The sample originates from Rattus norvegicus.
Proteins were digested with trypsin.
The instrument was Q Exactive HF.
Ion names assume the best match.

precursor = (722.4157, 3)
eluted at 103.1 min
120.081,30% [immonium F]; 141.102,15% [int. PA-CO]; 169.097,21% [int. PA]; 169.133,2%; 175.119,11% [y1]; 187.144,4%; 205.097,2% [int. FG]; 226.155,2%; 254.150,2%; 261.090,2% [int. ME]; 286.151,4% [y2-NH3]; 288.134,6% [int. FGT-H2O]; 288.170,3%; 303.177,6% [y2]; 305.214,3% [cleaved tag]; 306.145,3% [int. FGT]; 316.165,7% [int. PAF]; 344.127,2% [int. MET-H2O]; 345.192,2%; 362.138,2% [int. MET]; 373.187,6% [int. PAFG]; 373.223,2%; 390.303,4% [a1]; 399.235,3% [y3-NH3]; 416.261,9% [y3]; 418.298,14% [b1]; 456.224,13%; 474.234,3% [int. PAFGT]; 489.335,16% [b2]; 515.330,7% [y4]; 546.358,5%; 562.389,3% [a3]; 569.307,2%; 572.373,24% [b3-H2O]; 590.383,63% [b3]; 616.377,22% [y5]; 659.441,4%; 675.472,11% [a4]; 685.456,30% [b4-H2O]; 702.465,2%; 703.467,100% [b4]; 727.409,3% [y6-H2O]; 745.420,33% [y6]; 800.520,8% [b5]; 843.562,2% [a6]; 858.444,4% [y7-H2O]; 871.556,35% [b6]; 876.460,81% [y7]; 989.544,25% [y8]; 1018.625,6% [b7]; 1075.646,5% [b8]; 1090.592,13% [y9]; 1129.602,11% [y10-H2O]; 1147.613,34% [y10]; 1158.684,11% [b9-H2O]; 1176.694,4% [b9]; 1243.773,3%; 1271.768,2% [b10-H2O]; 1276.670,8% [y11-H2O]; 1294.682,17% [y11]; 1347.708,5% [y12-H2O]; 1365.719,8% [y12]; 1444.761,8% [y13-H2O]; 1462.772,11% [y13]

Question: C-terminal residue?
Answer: Arginine, written R.

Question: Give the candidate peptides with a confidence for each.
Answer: (+304.21)-IATIPAFGTIMETVIQR - 99%

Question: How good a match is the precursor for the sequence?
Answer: That is an error of +0.1 ppm, since the calculated m/z is 722.4156.

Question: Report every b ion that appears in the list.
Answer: b1, b2, b3, b4, b5, b6, b7, b8 and b9.

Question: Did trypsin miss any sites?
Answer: Missed cleavages: none.

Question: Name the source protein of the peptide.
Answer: RAB11-binding protein RELCH (Relch, A0A8I5ZRA1), residues 1031 to 1047.